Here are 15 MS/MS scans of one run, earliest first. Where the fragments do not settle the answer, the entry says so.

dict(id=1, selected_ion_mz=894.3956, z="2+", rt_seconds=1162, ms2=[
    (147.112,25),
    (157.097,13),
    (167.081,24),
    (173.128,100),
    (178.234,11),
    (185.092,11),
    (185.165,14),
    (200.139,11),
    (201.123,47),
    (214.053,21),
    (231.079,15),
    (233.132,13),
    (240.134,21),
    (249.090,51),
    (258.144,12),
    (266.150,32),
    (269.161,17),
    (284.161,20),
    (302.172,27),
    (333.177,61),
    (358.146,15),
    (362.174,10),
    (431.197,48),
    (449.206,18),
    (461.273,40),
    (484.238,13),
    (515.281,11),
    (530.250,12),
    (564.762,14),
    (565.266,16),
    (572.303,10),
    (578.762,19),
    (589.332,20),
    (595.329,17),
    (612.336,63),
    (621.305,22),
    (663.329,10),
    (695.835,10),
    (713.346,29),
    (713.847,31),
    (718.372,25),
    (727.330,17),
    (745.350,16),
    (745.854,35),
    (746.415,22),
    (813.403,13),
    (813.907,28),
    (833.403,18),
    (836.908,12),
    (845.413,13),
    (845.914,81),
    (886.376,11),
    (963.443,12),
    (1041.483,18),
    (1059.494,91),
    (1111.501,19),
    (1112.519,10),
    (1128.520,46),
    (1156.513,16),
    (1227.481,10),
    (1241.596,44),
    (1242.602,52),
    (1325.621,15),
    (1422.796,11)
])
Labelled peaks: y(1) (147.112), a(2) (173.128), b(2) (201.123), internal TM(+15.99)-H2O (231.079), internal TM(+15.99) (249.090), y(2)-H2O (258.144), b(3)-H2O (284.161), b(3) (302.172), y(3) (333.177), internal TM(+15.99)I (362.174), b(4)-H2O (431.197), b(4) (449.206), y(4) (461.273), y(9)^2 (530.250), y(10)-H3PO4^2 (564.762), y(10)-H3PO4^2 isotope (565.266), y(5)-NH3 (572.303), y(5) (589.332), y(11)-H3PO4^2 (621.305), y(6) (718.372), internal PEDEQK (727.330), y(13)-H3PO4^2 (745.350), y(7) (833.403), prec-H3PO4^2 (845.413), y(9)-H2O (1041.483), y(9) (1059.494), y(10)-H3PO4 (1128.520), y(11)-H3PO4 (1241.596), y(11)-H3PO4 isotope (1242.602)
First choice: TVTM(+15.99)IS(+79.97)PEDEQKGEK
Certainty: 0.99
Calculated monoisotopic mass: 1786.7696 Da
Bond coverage: 10 of 14
Precursor neutral mass: 1786.777 Da
Order not fixed by the main ion series: T1-V2, I5-S6, P7-E8, G13-E14

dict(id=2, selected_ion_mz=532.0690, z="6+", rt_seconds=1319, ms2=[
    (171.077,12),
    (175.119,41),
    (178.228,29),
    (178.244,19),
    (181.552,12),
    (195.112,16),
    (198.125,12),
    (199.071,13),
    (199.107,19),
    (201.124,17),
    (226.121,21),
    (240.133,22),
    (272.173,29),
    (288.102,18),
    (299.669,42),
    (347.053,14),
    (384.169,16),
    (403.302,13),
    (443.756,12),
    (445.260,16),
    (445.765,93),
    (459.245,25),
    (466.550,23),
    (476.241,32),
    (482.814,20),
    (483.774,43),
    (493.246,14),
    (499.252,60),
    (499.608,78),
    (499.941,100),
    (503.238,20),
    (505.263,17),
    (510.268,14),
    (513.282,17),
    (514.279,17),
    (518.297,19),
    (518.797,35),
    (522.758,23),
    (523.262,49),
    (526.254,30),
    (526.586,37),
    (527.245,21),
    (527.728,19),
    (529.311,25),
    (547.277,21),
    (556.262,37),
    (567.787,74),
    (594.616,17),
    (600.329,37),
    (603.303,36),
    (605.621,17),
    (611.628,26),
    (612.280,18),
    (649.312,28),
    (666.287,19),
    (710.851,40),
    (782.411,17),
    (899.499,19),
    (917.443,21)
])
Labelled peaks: no assignments
First choice: unknown
Precursor neutral mass: 3186.370 Da

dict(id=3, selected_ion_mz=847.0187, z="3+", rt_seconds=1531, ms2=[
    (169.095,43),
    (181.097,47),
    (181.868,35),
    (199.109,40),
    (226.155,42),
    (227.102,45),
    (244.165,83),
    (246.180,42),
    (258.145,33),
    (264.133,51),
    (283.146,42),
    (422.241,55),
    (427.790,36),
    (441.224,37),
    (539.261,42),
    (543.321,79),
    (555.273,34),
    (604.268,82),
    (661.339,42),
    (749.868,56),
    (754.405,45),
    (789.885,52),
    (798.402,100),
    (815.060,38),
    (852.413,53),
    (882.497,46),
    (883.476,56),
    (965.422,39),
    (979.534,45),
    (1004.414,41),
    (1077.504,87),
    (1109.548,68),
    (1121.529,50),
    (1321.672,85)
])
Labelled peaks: no assignments
First choice: unassigned
Precursor neutral mass: 2538.034 Da

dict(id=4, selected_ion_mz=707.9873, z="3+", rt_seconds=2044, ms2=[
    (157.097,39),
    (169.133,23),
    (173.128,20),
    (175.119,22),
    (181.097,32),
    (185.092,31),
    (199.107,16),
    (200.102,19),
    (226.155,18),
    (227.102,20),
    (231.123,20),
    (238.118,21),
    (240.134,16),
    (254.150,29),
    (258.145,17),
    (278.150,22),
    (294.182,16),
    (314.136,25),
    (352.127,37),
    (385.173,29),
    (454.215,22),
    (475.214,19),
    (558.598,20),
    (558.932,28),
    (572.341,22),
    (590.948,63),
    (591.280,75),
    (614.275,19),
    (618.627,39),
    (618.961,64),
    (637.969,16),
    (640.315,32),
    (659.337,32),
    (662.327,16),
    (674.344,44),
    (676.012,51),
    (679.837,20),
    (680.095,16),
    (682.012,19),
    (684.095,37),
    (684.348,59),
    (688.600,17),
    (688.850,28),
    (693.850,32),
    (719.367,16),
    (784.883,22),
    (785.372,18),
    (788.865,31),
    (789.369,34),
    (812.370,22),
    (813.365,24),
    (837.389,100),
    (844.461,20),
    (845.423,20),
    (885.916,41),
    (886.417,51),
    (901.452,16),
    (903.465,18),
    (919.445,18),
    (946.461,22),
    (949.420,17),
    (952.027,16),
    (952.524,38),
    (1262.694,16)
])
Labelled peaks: no assignments
First choice: no reliable match
Precursor neutral mass: 2120.940 Da

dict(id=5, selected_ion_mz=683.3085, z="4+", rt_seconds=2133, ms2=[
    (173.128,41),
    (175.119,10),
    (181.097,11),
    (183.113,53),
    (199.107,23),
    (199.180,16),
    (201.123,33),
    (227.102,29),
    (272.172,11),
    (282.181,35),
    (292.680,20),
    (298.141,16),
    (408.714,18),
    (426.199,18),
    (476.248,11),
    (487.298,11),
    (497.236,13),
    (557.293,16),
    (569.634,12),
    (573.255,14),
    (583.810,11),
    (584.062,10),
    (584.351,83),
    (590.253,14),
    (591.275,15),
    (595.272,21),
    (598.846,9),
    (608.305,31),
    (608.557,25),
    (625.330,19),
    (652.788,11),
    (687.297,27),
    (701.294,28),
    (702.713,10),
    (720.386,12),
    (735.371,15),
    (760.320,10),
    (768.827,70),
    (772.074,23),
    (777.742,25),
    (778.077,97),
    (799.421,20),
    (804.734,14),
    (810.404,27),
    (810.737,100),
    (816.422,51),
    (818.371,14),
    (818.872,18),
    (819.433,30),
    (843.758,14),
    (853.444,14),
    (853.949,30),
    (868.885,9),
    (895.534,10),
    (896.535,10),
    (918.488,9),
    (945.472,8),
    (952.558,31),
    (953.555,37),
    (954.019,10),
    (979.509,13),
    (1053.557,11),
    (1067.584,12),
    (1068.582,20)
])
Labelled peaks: y(1) (175.119), a(2) (199.180), y(7)^2 (408.714), y(4) (476.248), y(5) (591.275), y(10)^2 (595.272), y(11)^2 (652.788), y(12)-H3PO4^2 (687.297), y(13)-H3PO4^2 (768.827), b(7) (799.421), y(7) (816.422), y(14)-H3PO4^2 (818.371), y(14)-H3PO4^2 isotope (818.872), y(15)-H3PO4^2 (868.885), y(8) (945.472), b(9)-H2O (979.509)
First choice: LLKEGEEPTVYS(+79.97)DDEEPKDETAR
Certainty: 0.99
Calculated monoisotopic mass: 2729.1957 Da
Bond coverage: 8 of 22
Organism: Mus musculus
Precursor neutral mass: 2729.205 Da
Order not fixed by the main ion series: L1-E7, P8-S12, D14-E15, P17-K18, E20-A22

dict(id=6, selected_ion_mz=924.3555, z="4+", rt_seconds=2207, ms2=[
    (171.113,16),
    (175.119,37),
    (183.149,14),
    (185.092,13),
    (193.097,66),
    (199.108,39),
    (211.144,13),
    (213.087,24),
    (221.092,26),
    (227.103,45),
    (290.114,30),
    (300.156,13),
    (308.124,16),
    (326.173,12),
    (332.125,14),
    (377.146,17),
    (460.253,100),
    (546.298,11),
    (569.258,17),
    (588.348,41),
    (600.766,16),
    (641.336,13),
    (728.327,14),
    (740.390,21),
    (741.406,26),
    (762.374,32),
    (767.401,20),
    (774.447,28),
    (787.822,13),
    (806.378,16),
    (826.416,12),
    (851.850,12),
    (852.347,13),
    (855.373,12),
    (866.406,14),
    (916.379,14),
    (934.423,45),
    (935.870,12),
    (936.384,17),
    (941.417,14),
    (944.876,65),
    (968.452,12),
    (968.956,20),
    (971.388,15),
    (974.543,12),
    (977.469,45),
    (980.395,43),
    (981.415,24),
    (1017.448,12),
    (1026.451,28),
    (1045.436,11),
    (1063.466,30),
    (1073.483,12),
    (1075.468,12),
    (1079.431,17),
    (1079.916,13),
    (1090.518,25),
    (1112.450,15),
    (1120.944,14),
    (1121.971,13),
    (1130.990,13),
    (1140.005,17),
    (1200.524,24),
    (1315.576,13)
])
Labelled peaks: a(2) (171.113), y(1) (175.119), b(2) (199.108), b(3) (300.156), y(4) (546.298), y(10)^2 (600.766), b(6) (641.336), y(6) (762.374), b(8) (826.416), y(14)^2 (851.850), y(14)^2 isotope (852.347), y(8) (934.423), y(16)-H2O^2 (935.870), y(16)^2 (944.876), y(17)-H2O^2 (971.388), y(17)^2 (980.395), y(9) (1063.466), y(19)-H3PO4^2 (1079.431), y(10) (1200.524)
First choice: TPTPLMANDS(+79.97)TETS(+79.97)EAGEEEEDHEGDSENKER
Certainty: 0.35
Competing matches: TPTPLMANDST(+79.97)ETS(+79.97)EAGEEEEDHEGDSENKER - 0.25; TPTPLMANDSTET(+79.97)S(+79.97)EAGEEEEDHEGDSENKER - 0.20; TPTPLMANDS(+79.97)TET(+79.97)SEAGEEEEDHEGDSENKER - 0.10
The site of the modification is ambiguous.
Precursor neutral mass: 3693.393 Da

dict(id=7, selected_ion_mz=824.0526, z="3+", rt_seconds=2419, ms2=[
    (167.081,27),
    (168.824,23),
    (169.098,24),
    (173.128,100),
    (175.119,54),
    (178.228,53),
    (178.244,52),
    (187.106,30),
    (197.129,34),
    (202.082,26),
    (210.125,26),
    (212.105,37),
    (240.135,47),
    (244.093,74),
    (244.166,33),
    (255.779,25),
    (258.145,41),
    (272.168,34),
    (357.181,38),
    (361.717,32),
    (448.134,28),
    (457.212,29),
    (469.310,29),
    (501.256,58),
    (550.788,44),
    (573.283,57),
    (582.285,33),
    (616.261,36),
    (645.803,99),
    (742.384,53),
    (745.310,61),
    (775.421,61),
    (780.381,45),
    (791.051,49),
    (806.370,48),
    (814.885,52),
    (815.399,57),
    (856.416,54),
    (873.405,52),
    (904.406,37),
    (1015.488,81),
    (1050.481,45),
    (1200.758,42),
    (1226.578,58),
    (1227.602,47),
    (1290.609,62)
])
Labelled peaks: no assignments
First choice: not identified
Precursor neutral mass: 2469.136 Da

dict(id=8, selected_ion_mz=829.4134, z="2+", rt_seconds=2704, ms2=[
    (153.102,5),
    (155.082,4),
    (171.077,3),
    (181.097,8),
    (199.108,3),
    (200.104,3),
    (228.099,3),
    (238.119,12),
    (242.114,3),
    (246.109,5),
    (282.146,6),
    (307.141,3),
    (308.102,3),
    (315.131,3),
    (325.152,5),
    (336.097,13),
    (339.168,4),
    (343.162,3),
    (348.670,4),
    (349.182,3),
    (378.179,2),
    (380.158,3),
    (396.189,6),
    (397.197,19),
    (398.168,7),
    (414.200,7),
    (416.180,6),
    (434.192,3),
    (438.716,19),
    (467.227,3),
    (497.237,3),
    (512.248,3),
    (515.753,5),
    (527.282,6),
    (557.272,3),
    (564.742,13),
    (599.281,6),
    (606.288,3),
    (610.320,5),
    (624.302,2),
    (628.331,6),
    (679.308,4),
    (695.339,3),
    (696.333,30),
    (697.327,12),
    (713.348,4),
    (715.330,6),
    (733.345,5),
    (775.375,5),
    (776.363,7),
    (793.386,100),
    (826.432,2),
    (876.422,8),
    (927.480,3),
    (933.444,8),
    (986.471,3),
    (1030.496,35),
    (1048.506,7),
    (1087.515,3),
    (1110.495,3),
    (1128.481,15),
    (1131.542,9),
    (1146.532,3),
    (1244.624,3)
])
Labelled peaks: no assignments
First choice: unassigned
Precursor neutral mass: 1656.812 Da

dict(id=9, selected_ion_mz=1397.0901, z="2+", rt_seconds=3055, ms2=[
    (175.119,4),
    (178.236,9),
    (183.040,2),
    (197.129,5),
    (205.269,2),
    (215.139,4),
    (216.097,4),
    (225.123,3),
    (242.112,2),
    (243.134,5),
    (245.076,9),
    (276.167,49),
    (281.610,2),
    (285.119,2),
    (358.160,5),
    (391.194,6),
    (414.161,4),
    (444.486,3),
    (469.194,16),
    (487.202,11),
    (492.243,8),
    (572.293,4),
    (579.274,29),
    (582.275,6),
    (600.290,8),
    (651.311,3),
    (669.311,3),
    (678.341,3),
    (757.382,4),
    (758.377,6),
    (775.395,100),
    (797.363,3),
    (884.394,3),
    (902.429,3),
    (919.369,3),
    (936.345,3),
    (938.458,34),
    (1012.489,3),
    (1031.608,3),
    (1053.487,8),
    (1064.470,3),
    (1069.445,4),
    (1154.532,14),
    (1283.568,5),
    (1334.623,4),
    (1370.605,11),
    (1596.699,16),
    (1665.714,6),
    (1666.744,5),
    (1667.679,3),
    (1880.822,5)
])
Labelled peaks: y(1) (175.119), internal PV (197.129), a(2) (215.139), internal SQ (216.097), b(2)-H2O (225.123), b(2) (243.134), internal ED (245.076), y(2) (276.167), internal IED (358.160), y(3) (391.194), b(4)-H2O (469.194), b(4) (487.202), y(4) (492.243), a(5) (572.293), y(5) (579.274), b(5)-H2O (582.275), b(5) (600.290), b(6)-H2O (669.311), y(6) (678.341), y(7)-H2O (757.382), y(7)-NH3 (758.377), y(7) (775.395), b(7)-H2O (797.363), b(8)-H2O (884.394), y(8) (938.458), y(9) (1053.487), y(10) (1154.532), y(11) (1283.568), y(12) (1370.605), y(14) (1596.699), y(15)-H3PO4 (1665.714), y(17)-H3PO4 (1880.822)
First choice: EIEDLSQSQS(+79.97)PESETDYPVSTDTR
Certainty: 0.95
Calculated monoisotopic mass: 2792.1549 Da
Bond coverage: 16 of 23
Organism: Mus musculus
Precursor neutral mass: 2792.166 Da
Order not fixed by the main ion series: E1-I2, E3-D4, S6-S10, P11-E12

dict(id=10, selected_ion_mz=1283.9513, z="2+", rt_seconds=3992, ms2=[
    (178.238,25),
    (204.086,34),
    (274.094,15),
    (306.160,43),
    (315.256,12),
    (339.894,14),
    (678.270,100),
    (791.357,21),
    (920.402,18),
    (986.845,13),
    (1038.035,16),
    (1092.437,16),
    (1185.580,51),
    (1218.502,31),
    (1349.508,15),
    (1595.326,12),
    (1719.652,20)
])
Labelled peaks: y(2) (306.160), y(5) (678.270), y(6) (791.357), y(7) (920.402), y(9) (1092.437), y(11)-H3PO4 (1218.502)
First choice: S(+79.97)NSSYLGSDEMGS(+79.97)GDELPC(+57.02)DMR
Certainty: 0.20
Competing matches: SNSS(+79.97)YLGSDEMGS(+79.97)GDELPC(+57.02)DMR - 0.20; SNS(+79.97)SYLGSDEMGS(+79.97)GDELPC(+57.02)DMR - 0.15; SNSSYLGS(+79.97)DEMGS(+79.97)GDELPC(+57.02)DMR - 0.15
The site of the modification is ambiguous.
Precursor neutral mass: 2565.888 Da

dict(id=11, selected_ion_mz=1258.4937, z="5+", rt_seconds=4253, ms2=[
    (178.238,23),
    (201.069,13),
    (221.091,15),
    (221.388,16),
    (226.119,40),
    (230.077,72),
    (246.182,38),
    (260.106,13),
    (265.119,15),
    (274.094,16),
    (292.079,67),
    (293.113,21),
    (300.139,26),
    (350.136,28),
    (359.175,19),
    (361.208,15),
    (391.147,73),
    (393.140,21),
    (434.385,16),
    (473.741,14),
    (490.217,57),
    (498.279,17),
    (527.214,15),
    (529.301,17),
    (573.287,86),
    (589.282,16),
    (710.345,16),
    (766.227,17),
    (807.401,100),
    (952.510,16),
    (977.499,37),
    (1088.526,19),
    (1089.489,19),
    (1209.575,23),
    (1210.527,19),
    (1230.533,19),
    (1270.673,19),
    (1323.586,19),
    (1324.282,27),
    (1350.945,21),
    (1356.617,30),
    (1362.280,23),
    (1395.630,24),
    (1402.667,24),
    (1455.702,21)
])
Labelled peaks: no assignments
First choice: unidentified
Precursor neutral mass: 6287.432 Da

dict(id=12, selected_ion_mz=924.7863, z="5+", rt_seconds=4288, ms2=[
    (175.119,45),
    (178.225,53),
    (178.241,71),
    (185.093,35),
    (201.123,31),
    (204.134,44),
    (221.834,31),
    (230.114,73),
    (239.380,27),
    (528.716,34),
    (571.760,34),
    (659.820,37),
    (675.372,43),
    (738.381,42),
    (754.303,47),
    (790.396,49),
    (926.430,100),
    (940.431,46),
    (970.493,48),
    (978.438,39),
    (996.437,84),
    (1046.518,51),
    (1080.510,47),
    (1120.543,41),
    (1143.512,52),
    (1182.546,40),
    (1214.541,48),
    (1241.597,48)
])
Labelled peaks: no assignments
First choice: no peptide assigned
Precursor neutral mass: 4618.895 Da

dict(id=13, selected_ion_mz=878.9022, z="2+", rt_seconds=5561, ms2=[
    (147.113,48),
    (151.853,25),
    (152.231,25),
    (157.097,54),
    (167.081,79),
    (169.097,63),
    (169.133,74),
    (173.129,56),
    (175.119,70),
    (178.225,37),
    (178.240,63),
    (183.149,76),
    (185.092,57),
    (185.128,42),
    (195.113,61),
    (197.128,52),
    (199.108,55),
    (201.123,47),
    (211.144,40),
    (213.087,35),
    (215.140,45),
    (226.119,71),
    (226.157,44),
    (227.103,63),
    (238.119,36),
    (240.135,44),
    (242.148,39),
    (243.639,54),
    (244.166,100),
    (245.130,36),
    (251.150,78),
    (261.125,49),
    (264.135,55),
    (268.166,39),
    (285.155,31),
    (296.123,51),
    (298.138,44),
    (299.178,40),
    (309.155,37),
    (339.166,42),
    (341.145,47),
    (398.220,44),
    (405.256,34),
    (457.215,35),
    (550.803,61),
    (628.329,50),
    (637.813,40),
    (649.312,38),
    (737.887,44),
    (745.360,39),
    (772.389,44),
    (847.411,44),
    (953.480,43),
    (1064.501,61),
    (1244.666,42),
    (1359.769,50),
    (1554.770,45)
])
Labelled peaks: no assignments
First choice: unknown
Precursor neutral mass: 1755.790 Da

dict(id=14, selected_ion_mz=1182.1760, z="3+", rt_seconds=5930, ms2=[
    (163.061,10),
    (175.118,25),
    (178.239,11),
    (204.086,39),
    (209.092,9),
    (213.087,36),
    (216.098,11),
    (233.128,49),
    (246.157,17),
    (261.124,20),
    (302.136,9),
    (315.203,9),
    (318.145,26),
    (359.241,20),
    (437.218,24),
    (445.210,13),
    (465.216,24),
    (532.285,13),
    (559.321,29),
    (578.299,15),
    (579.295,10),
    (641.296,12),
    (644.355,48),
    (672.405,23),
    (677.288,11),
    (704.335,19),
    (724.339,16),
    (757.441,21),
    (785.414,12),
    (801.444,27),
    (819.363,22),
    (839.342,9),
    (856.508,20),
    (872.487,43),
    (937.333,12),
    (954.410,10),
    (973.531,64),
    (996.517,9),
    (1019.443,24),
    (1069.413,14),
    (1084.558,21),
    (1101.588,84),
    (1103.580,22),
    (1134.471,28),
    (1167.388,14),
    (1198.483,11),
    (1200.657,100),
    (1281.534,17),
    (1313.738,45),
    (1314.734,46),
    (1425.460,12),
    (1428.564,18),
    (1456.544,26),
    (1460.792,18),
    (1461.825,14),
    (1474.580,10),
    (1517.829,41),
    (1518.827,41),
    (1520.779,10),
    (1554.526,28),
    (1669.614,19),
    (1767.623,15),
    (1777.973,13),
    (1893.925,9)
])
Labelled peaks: no assignments
First choice: none found
Precursor neutral mass: 3543.506 Da

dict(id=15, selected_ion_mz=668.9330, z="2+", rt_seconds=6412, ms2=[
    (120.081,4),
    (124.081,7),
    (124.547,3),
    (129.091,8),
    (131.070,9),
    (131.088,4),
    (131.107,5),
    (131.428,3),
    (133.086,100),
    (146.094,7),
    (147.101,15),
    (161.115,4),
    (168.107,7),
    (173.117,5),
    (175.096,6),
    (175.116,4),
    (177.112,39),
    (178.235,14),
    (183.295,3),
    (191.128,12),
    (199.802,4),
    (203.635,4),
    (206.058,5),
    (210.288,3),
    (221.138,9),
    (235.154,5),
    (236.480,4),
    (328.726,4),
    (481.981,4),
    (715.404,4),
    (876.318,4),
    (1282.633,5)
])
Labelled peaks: no assignments
First choice: unknown
Precursor neutral mass: 1335.851 Da

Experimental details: The sample comes from Mus musculus. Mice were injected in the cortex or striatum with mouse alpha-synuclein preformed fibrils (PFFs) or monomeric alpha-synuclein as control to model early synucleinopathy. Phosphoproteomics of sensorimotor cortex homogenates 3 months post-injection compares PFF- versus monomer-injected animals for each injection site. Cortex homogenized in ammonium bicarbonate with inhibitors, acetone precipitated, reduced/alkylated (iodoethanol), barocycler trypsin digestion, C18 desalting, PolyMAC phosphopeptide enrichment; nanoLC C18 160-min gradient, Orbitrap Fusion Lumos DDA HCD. Sample conditions: strain: C57; material: sensorimotor cortex homogenate; treatment: monomeric alpha-synuclein (control); time: 3 months post-injection; extract: phosphopeptide enrichment (PolyMAC). Protease used: trypsin. Peptides were fragmented with HCD and the spectra were recorded on Orbitrap Fusion Lumos.